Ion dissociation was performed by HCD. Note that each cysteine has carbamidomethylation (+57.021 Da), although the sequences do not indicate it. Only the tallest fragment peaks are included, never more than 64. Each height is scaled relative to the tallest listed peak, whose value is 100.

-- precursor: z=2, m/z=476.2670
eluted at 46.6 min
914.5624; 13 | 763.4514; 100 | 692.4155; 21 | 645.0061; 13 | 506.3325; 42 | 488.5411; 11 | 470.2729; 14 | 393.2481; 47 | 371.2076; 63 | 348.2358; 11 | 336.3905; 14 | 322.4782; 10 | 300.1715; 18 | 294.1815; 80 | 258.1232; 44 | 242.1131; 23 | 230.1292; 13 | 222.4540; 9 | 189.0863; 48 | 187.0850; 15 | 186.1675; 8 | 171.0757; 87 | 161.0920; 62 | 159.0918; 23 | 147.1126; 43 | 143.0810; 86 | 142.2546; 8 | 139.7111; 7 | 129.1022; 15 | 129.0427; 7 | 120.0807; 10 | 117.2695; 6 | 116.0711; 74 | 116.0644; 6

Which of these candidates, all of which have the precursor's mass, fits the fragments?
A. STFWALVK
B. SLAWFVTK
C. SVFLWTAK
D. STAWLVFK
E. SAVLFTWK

STAWLVFK (D).

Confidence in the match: 99%
Identified fragments: 120.0807 [immonium F], 129.1022 [y1-H2O], 147.1126 [y1], 159.0918 [immonium W], 161.0920 [a2], 171.0757 [b2-H2O], 189.0863 [b2], 230.1292 [int(AW-CO)], 242.1131 [b3-H2O], 258.1232 [int(AW)], 294.1815 [y2], 300.1715 [int(WL)], 371.2076 [int(AWL)], 393.2481 [y3], 470.2729 [int(AWLV)], 506.3325 [y4], 692.4155 [y5], 763.4514 [y6]